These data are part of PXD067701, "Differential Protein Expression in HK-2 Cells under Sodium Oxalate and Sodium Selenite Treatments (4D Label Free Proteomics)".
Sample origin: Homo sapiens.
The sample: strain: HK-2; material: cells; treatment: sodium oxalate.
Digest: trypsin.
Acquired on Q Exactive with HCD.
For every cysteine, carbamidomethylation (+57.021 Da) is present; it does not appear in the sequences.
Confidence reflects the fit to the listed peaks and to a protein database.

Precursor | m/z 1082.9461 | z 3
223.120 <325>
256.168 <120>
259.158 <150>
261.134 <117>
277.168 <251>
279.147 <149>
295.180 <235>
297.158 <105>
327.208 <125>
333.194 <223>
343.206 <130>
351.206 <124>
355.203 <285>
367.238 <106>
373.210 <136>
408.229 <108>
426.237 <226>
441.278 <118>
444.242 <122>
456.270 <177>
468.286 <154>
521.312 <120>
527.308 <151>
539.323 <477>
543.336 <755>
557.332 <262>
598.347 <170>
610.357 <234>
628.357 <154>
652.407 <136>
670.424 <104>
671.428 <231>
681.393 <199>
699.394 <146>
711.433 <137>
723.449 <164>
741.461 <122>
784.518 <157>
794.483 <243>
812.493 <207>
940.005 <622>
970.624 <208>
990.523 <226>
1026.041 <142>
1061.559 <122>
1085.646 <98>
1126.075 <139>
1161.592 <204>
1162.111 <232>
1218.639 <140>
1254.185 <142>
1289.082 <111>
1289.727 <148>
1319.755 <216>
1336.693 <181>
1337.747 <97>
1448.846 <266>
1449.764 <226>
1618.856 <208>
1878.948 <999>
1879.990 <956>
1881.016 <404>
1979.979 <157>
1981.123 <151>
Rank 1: TISALAIAALAEAATPYGIESFDSVLKPLWK
Posterior probability: 0.99
Elemental formula: C152H240N34O44 | Mass error: +17.8 ppm | Share of listed intensity explained: 42% | Protein: Splicing factor 3B subunit 1 (SF3B1, O75533) | Protein positions: 703-733 | Species: Homo sapiens | Observed mass: 3245.816 Da
Annotation: internal ALA = 256.168, y2+ = 333.194, b4-H2O+ = 355.203, b4+ = 373.210, b5-H2O+ = 468.286, b6-H2O+ = 539.323, y4+ = 543.336, b6+ = 557.332, b7-H2O+ = 652.407, b7+ = 670.424, y5+ = 671.428, b8-H2O+ = 723.449, b8+ = 741.461, y6+ = 784.518, b9-H2O+ = 794.483, b9+ = 812.493, y16++ = 940.005, y8+ = 970.624, y17++ = 990.523, y18++ = 1026.041, y19++ = 1061.559, y9+ = 1085.646, y20++ = 1126.075, y21++ = 1161.592, y11+ = 1319.755, y14+ = 1618.856